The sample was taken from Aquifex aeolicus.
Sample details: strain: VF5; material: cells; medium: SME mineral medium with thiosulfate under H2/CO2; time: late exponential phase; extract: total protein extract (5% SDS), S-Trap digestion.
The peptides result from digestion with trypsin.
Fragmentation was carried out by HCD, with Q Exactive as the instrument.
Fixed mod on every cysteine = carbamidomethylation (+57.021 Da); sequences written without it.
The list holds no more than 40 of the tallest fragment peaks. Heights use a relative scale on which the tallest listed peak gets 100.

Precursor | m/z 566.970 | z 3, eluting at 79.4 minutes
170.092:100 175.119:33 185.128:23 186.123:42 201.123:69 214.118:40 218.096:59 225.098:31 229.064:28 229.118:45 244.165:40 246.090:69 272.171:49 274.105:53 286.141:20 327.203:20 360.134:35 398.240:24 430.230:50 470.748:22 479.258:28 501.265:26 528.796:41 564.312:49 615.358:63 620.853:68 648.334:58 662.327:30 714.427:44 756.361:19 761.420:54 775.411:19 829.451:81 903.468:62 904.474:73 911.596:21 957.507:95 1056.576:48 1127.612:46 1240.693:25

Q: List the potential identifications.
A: NMNVLAVQDVSQKPR
Conf.: confident, 99%

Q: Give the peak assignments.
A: {"y1+": 175.119, "LA internal": 185.128, "NV-CO internal": 186.123, "NV internal": 214.118, "a2+": 218.096, "b2-NH3+": 229.064, "b2+": 246.090, "y2+": 272.171, "NVL internal": 327.203, "b3+": 360.134, "NVLA internal": 398.240, "y8-NH3++": 470.748, "y8++": 479.258, "y9++": 528.796, "y10++": 564.312, "y5+": 615.358, "y11++": 620.853, "y6+": 714.427, "y7+": 829.451, "y8+": 957.507, "y9+": 1056.576, "y10+": 1127.612, "y11+": 1240.693}

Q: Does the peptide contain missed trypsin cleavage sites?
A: No missed sites.

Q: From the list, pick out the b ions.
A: b2 and b3.